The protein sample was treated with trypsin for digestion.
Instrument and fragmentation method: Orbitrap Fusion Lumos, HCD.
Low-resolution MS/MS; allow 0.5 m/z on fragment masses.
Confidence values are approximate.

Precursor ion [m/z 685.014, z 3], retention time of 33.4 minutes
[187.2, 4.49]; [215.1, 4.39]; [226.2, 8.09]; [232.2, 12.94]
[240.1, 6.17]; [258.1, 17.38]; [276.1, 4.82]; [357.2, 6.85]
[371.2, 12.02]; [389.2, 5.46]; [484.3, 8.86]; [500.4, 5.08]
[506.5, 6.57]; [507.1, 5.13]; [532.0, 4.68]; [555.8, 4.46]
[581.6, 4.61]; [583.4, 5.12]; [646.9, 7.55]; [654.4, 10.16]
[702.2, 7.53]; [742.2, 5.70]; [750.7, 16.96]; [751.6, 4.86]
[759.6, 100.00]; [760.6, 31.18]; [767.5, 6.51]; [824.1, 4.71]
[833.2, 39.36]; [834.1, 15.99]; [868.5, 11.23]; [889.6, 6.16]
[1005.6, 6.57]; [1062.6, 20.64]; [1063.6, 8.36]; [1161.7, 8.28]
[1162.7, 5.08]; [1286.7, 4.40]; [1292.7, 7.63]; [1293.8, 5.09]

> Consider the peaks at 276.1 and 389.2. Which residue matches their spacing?
With a residue mass of 113.1, leucine or isoleucine (L/I) matches the gap of 113.1.

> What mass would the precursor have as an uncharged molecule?
The value is 2052.020 Da, the product of (m/z − 1.00728) and 3.

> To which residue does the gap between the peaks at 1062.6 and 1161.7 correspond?
Peak-to-peak difference 99.1; matches valine (V), residue mass 99.1.

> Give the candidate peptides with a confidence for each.
SSTLFPQMVGHTIAVHDGR
Match confidence: 99%

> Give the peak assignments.
- y(2)-NH3, 215.1
- y(2), 232.2
- b(3)-H2O, 258.1
- b(3), 276.1
- b(4)-H2O, 371.2
- b(4), 389.2
- y(4), 484.3
- y(10)²⁺, 532.0
- y(15)³⁺, 555.8
- y(11)²⁺, 581.6
- y(5), 583.4
- y(12)²⁺, 646.9
- y(6), 654.4
- y(14)-H2O²⁺, 750.7
- y(14)²⁺, 759.6
- y(7), 767.5
- y(15)-H2O²⁺, 824.1
- y(15)²⁺, 833.2
- y(8), 868.5
- y(16)²⁺, 889.6
- y(9), 1005.6
- y(10), 1062.6
- y(10) iso1, 1063.6
- y(11), 1161.7
- y(11) iso1, 1162.7
- b(12), 1286.7
- y(12), 1292.7
- y(12) iso1, 1293.8

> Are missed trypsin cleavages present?
Count: 0.